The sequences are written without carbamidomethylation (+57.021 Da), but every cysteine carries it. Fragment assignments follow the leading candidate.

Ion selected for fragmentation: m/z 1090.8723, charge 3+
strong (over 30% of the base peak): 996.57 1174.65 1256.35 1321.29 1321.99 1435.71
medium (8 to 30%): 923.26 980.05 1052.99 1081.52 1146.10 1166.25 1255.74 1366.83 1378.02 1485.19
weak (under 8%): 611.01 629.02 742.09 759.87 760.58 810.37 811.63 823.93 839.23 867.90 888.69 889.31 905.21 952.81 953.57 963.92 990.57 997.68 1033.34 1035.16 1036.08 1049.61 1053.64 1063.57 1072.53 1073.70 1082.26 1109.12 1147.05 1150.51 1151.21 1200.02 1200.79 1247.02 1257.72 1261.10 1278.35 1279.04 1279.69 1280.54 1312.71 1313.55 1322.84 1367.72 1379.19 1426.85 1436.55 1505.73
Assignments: {"y15²⁺": 839.23, "y16²⁺ +V": 888.69, "y17²⁺ +Q": 952.81, "y18²⁺ +S": 996.57, "y19²⁺ +I": 1052.99, "y20²⁺ +G": 1081.52, "y21²⁺ +E": 1146.10, "y22²⁺ +G": 1174.65, "y23²⁺ +Y": 1256.35, "y24²⁺ +M": 1321.99, "y25²⁺ +I": 1378.02, "y26²⁺ +D": 1435.71, "y27²⁺ +V": 1485.19, "b6": 629.02, "b8 +MY": 923.26, "b9 +G": 980.05, "b10 +E": 1109.12, "b11 +G": 1166.25, "b28²⁺": 1505.73, "b7-H2O": 742.09, "b8-H2O": 905.21}
First choice: TAEVDIMYGEGISQVGEIIDM[Oxidation]ASEKDIVNK
Estimated confidence: near certain, 99%
Competing matches: none close
Mods: oxidation on M21 | Formula: C139H228N34O52S2 | Calculated monoisotopic mass: 3269.5683 Da | Mass error: +8.2 ppm | Protein: Protein RecA (recA, A0A2T5ILH1) | Protein positions: 259-288

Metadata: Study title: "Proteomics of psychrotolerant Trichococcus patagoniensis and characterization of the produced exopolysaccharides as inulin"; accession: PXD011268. Source species: Trichococcus patagoniensis. Conditions of this sample: strain: DSM 18806T; material: cells; treatment: growth at 0 °C; extract: French press lysate, in-gel tryptic digest; fraction: gel slice c. The proteins had been digested by trypsin. These are CID spectra acquired on LTQ Orbitrap. Expect fragment mass errors of up to 0.5 m/z.